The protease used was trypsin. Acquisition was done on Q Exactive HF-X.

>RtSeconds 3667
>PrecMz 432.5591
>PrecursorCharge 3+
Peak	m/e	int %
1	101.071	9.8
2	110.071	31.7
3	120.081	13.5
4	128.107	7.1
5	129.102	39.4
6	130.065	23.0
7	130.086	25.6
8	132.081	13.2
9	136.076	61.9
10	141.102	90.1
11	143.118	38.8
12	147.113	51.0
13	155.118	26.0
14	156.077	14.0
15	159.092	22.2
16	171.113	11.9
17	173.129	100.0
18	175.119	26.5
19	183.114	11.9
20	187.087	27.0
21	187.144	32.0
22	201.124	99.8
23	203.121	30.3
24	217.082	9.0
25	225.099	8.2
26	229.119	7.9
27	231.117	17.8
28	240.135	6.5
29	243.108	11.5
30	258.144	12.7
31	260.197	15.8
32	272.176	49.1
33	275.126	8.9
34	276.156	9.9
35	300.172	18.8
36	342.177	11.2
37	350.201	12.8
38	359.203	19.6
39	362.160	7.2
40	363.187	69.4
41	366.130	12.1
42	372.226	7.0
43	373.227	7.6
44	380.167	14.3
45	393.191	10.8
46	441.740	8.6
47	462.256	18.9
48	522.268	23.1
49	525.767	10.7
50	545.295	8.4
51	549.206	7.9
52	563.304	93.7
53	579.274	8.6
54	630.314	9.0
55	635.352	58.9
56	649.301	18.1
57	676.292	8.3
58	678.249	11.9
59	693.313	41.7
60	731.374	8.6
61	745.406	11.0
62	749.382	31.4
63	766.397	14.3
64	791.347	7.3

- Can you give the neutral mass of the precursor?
  First m/z − 1.00728, then × 3: 1294.655 Da.

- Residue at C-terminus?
  Lysine, symbol K.

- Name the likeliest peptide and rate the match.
  DLQGHGADELIK [99%]

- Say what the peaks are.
  101.07 (Imm-Q), 110.07 (Imm-H), 129.10 (y1-H2O), 130.09 (y1-NH3), 147.11 (y1), 187.14 (y3^2), 201.12 (a2), 229.12 (b2), 260.20 (y2), 300.17 (y5-H2O^2), 380.17 (int QGHG), 441.74 (y8^2), 525.77 (y10-NH3^2), 745.41 (y7)
Looks chimeric with: VMLYPSR (2+), giving 175.12 (y1), 231.12 (b2), 359.20 (y3), 522.27 (y4), 635.35 (y5), 766.40 (y6)